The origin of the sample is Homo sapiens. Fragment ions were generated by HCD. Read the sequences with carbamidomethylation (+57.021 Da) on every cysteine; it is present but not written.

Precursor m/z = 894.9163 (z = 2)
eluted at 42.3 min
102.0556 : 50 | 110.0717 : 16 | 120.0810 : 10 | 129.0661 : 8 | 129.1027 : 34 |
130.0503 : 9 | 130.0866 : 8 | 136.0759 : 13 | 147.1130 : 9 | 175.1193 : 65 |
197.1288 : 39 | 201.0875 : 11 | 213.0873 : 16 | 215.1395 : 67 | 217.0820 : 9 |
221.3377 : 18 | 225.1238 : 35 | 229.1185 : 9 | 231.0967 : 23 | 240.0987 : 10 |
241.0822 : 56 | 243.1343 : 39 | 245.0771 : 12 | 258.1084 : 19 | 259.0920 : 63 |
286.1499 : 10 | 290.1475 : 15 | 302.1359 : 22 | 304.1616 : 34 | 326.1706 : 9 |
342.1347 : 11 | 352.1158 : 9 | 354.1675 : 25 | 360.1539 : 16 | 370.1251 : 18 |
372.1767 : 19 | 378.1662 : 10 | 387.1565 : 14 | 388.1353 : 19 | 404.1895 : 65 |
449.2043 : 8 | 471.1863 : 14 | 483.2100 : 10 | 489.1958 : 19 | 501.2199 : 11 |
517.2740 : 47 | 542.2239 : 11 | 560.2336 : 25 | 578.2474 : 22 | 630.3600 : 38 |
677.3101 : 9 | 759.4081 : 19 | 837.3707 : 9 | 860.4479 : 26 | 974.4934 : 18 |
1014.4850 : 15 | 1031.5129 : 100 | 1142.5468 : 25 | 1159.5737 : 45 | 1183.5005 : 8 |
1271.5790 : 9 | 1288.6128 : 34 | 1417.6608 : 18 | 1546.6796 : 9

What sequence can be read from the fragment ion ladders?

Precursor record: m/z 894.9163 | charge 2+ | neutral mass 1787.818 Da.

y-ion series, C-terminus onward, starting at 19.018 (water plus a proton):
y1 175.1193: +156.1015 = R
y2 290.1475: +115.0282 = D
y3 404.1895: +114.0420 = N
y4 517.2740: +113.0845 = L/I
y5 630.3600: +113.0860 = L/I
y6 759.4081: +129.0481 = E
y7 860.4479: +101.0398 = T
y8 974.4934: +114.0455 = N
y9 1031.5129: +57.0195 = G
y10 1159.5737: +128.0608 = Q
y11 1288.6128: +129.0391 = E
y12 1417.6608: +129.0480 = E
End of the y ladder to MH+: 371.16 = residues not identified by this step

Stepping through the b ions from the N-terminus, beginning from a proton (1.007):
b2 243.1343: +242.1270 = perhaps E + L/I, or K + N (order unknown)
b3 372.1767: +129.0424 = E
b4 501.2199: +129.0432 = E

Partial sequence: {242.1270}EEEQGNTELLNDR. Each L may be isoleucine.

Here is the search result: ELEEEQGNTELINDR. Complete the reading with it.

- EL: calculated 242.127, observed 242.1270
Calculated mass 1787.817 Da; observed 1787.818 Da.

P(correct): 99%
Fragment ions:
  102.0556 a1
  175.1193 y1
  213.0873 int(TE-H2O)
  215.1395 a2
  225.1238 b2-H2O
  231.0967 int(TE)
  240.0987 int(EQ-H2O)
  241.0822 int(EE-H2O)
  243.1343 b2
  258.1084 int(EQ)
  259.0920 int(EE)
  290.1475 y2
  354.1675 b3-H2O
  370.1251 int(EEE-H2O)
  372.1767 b3
  388.1353 int(EEE)
  404.1895 y3
  483.2100 b4-H2O
  501.2199 b4
  517.2740 y4
  630.3600 y5
  759.4081 y6
  860.4479 y7
  974.4934 y8
  1014.4850 y9-NH3
  1031.5129 y9
  1142.5468 y10-NH3
  1159.5737 y10
  1271.5790 y11-NH3
  1288.6128 y11
  1417.6608 y12